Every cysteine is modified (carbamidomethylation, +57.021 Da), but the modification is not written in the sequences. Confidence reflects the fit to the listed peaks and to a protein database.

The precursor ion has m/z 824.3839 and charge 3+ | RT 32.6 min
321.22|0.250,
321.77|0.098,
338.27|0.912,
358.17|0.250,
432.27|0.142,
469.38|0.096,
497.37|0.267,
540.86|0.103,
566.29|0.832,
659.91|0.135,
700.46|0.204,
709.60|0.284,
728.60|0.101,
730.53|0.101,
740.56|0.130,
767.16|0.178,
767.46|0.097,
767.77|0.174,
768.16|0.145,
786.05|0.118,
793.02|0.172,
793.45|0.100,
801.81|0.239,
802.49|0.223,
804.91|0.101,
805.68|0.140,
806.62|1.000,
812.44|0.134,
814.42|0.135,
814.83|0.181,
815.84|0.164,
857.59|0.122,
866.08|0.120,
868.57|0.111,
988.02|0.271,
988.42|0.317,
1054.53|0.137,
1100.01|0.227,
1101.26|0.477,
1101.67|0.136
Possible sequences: none found
Neutral mass: 2470.130 Da

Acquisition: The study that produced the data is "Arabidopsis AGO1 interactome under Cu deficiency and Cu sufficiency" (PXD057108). Taxonomy: Arabidopsis thaliana. The proteins had been digested by trypsin. Which instrument and fragmentation? Orbitrap Fusion and CID. Fragment m/z values are accurate only to about 0.5.